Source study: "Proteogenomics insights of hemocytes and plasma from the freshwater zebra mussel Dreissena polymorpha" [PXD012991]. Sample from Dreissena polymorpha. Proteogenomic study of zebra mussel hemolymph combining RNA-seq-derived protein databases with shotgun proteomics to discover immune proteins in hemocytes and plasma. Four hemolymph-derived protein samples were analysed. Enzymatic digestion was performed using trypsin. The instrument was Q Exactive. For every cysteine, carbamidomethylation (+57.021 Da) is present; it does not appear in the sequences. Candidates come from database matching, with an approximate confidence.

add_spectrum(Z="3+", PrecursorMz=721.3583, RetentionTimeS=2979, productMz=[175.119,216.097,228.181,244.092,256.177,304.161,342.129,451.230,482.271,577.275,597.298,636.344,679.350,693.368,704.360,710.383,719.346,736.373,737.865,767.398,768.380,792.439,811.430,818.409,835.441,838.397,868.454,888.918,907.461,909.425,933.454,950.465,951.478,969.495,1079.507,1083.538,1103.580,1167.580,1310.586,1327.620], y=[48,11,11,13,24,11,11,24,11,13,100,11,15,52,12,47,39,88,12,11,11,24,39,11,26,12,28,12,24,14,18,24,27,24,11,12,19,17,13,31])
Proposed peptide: RVPEDITGTNEDVGGK[Carbamyl]FER
Reliability: 0.90
Close rivals: nothing close
Elemental formula: C90H144N28O34; Theoretical neutral mass: 2161.0400 Da; Precursor error: +6.1 ppm; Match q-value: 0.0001; Protein: Calponin-homology (CH) domain-containing protein (DPMN_042204, A0A9D4HWR1); Position in protein: 224-242; Precursor neutral mass: 2161.053 Da; Order not shown by the fragments: R1-V2, P3-E4, G15-K16
Marked peaks:
- y1+, 175.119
- int TN, 216.097
- a2+, 228.181
- int NE, 244.092
- b2+, 256.177
- y2+, 304.161
- int PED, 342.129
- y3+, 451.230
- b4+, 482.271
- b5+, 597.298
- y5+, 679.350
- b6+, 710.383
- y6-NH3+, 719.346
- y6+, 736.373
- b7+, 811.430
- y7-NH3+, 818.409
- y7+, 835.441
- b8+, 868.454
- y8-NH3+, 933.454
- y8+, 950.465
- b9-H2O+, 951.478
- b9+, 969.495
- y9+, 1079.507
- b10+, 1083.538
- b12-NH3+, 1310.586
- b12+, 1327.620